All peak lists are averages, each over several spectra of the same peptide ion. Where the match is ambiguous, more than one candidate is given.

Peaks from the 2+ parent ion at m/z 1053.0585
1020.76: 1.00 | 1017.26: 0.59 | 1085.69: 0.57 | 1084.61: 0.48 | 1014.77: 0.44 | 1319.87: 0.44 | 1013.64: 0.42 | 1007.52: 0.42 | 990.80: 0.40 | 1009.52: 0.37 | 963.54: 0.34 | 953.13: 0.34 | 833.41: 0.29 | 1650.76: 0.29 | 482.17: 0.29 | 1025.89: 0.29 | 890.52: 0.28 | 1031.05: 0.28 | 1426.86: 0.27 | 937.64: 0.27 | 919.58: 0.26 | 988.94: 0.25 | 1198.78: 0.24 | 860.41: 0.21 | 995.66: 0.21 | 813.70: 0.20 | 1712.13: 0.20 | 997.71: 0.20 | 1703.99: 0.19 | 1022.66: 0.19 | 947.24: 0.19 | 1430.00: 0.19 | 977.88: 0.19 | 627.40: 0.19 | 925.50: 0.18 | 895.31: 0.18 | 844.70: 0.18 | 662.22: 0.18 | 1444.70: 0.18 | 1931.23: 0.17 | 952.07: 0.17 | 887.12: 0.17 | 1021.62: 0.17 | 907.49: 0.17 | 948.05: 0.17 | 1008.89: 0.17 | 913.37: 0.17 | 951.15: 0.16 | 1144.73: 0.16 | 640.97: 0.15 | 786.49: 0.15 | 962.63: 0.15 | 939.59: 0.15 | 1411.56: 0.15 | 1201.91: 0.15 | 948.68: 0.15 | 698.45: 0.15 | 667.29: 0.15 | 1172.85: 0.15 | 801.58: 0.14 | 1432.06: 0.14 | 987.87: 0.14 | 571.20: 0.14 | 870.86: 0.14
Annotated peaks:
y6: 786.49
y8: 1014.77
y9: 1085.69
y10: 1198.78
b5: 482.17
b9: 907.49
b10: 1020.76
b13: 1319.87
b16: 1703.99
b18: 1931.23
b9-NH3: 890.52
b14-H2O: 1430.00
y18²⁺ or y8-NH3: 997.71
b10 M+1: 1021.62
Top hit: Q(pyro)NANAVLNVIAN(deam)LQQQNLR
Estimated probability: 0.95
Elemental formula: C89H149N29O30
Calculated monoisotopic mass: 2104.1025 Da
Matched intensity: 29%
Protein match: Aspartyl protease AED3 (AED3, O04496)
Residues: 413-431
Protein's organism: Arabidopsis thaliana
Stretches of unproven order: Q1-A5, V6-V9, N12-L13, N17-L18

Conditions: Organism of origin: Arabidopsis thaliana. The experiment used CID for fragmentation. Fragment masses are of low resolution, good to about 0.5 m/z.